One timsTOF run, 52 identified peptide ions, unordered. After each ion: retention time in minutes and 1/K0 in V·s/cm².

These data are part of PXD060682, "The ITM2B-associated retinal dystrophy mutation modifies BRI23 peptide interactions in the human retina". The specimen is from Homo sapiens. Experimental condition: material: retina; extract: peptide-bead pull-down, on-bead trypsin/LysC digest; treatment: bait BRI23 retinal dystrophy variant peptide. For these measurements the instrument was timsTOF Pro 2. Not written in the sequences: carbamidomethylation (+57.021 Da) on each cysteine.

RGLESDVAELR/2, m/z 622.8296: 18.7 min, 1/K0 0.969
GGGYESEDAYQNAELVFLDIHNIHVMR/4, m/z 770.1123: 41.6 min, 1/K0 0.993
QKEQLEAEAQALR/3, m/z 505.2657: 16.9 min, 1/K0 0.843
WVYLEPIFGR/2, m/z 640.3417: 40.8 min, 1/K0 0.929
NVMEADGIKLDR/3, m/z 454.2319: 20.4 min, 1/K0 0.791
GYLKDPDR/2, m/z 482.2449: 8.2 min, 1/K0 0.853
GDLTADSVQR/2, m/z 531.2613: 10.2 min, 1/K0 0.871
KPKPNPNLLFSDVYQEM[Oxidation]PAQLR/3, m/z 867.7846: 37.1 min, 1/K0 0.999
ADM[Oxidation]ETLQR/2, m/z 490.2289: 11.0 min, 1/K0 0.827
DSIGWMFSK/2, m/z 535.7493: 34.5 min, 1/K0 0.858
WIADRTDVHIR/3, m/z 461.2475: 16.9 min, 1/K0 0.771
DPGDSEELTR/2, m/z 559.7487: 9.8 min, 1/K0 0.883
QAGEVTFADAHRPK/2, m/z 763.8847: 11.4 min, 1/K0 1.066
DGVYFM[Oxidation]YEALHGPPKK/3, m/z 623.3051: 33.8 min, 1/K0 0.846
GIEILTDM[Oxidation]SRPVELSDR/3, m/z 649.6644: 34.4 min, 1/K0 0.859
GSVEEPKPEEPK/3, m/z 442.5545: 7.9 min, 1/K0 0.797
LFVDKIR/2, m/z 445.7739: 17.4 min, 1/K0 0.834
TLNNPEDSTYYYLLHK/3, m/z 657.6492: 31.5 min, 1/K0 0.920
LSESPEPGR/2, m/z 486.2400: 7.5 min, 1/K0 0.796
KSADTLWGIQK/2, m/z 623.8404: 20.4 min, 1/K0 0.949
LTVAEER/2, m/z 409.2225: 10.4 min, 1/K0 0.756
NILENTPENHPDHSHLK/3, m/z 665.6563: 10.8 min, 1/K0 0.908
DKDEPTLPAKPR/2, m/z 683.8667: 10.3 min, 1/K0 0.973
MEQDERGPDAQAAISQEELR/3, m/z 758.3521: 19.0 min, 1/K0 0.928
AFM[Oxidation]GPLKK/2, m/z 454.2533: 13.8 min, 1/K0 0.813
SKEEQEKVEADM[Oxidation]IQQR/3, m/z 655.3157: 13.7 min, 1/K0 0.883
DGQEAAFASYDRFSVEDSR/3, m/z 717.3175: 28.8 min, 1/K0 0.902
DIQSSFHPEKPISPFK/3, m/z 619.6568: 25.2 min, 1/K0 0.868
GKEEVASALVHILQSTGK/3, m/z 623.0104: 37.8 min, 1/K0 0.919
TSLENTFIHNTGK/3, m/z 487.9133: 20.5 min, 1/K0 0.783
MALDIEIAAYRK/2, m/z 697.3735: 31.2 min, 1/K0 1.039
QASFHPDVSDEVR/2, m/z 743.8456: 16.0 min, 1/K0 1.008
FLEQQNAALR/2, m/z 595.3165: 16.5 min, 1/K0 0.912
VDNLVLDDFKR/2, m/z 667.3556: 28.0 min, 1/K0 1.017
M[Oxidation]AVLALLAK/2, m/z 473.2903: 37.7 min, 1/K0 0.817
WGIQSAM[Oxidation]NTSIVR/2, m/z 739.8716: 32.2 min, 1/K0 1.030
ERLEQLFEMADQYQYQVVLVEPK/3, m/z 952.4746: 42.2 min, 1/K0 1.155
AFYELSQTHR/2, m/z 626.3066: 16.8 min, 1/K0 0.965
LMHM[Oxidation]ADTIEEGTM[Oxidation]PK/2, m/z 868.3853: 23.4 min, 1/K0 1.109
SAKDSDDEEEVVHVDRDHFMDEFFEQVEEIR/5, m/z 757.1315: 41.2 min, 1/K0 0.973
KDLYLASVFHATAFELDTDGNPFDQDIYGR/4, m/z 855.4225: 42.1 min, 1/K0 1.070
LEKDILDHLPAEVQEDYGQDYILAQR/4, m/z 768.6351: 36.9 min, 1/K0 0.917
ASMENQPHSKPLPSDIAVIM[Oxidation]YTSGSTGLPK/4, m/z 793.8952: 35.6 min, 1/K0 1.080
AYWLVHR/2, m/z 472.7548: 20.5 min, 1/K0 0.822
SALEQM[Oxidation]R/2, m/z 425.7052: 10.5 min, 1/K0 0.767
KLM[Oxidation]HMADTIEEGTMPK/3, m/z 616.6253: 19.7 min, 1/K0 0.886
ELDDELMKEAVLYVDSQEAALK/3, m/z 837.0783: 42.4 min, 1/K0 1.088
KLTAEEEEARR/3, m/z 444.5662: 6.0 min, 1/K0 0.755
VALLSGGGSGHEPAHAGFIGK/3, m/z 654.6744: 20.0 min, 1/K0 0.932
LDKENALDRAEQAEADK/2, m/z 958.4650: 14.8 min, 1/K0 1.185
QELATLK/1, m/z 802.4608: 19.8 min, 1/K0 1.103
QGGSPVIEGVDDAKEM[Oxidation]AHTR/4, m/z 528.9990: 24.5 min, 1/K0 0.863